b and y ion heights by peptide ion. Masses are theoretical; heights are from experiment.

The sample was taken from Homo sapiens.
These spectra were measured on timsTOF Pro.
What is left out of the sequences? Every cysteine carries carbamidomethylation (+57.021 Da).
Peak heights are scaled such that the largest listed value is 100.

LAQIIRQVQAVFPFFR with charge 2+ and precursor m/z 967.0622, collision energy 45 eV
(313.187,73) [b3]|(426.271,90) [b4]|
(539.355,100) [b5]|(695.456,16) [b6]|
(812.445,71) [y6]|(1394.769,73) [y11]|
(1507.853,67) [y12]

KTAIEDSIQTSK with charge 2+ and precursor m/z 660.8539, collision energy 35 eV
(230.150,53) [b2]|(234.145,29) [y2]|
(301.187,81) [b3]|(335.193,24) [y3]|
(414.271,12) [b4]|(463.251,59) [y4]|
(543.314,100) [b5]|(576.335,10) [y5]|
(658.341,78) [b6]|(663.367,46) [y6]|
(778.394,37) [y7]|(858.457,32) [b8]|
(907.437,45) [y8]|(986.515,39) [b9]|
(1020.521,18) [y9]|(1091.558,32) [y10]|
(1174.595,39) [b11]|(1192.606,9) [y11]

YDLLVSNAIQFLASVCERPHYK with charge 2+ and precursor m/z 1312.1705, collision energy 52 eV
(392.182,65) [b3]|(505.266,35) [b4]|
(544.288,52) [y4]|(604.334,52) [b5]|
(691.366,87) [b6]|(700.389,43) [y5]|
(829.432,100) [y6]|(876.446,80) [b8]|
(989.462,57) [y7]|(1175.563,74) [y9]|
(1264.657,52) [b11]|(1448.778,61) [b13]

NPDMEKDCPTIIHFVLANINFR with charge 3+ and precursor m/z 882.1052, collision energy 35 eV
(212.103,41) [b2]|(327.130,57) [b3]|
(436.230,51) [y3]|(458.170,56) [b4]|
(587.213,44) [b5]|(594.737,49) [b10^2+]|
(615.841,100) [y10^2+]|(651.279,75) [b11^2+]|
(663.357,57) [y5]|(672.383,61) [y11^2+]|
(707.821,49) [b12^2+]|(734.394,71) [y6]|
(776.350,41) [b13^2+]|(827.975,51) [y14^2+]|
(830.335,39) [b7]|(847.478,64) [y7]|
(849.884,45) [b14^2+]|(899.419,11) [b15^2+]|
(907.990,31) [y15^2+]|(946.547,51) [y8]|
(965.504,11) [y16^2+]|(990.366,30) [b8]|
(991.479,69) [b17^2+]|(1029.551,43) [y17^2+]|
(1048.501,13) [b18^2+]|(1093.615,13) [y9]|
(1094.073,57) [y18^2+]|(1217.106,40) [y20^2+]|
(1230.674,61) [y10]

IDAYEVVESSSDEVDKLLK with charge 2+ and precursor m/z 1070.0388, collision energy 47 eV
(229.118,100) [b2]|(300.155,39) [b3]|
(373.281,36) [y3]|(463.219,54) [b4]|
(501.376,25) [y4]|(592.261,88) [b5]|
(616.403,46) [y5]|(691.330,46) [b6]|
(790.398,51) [b7]|(844.514,30) [y7]|
(919.441,64) [b8]|(1046.573,13) [y9]|
(1220.637,13) [y11]

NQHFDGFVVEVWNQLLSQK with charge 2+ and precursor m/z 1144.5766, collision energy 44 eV
(475.287,77) [y4]|(527.236,71) [b4]|
(699.284,48) [b6]|(716.430,94) [y6]|
(830.473,100) [y7]|(846.353,15) [b7]|
(1016.552,45) [y8]|(1044.490,97) [b9]|
(1272.601,60) [b11]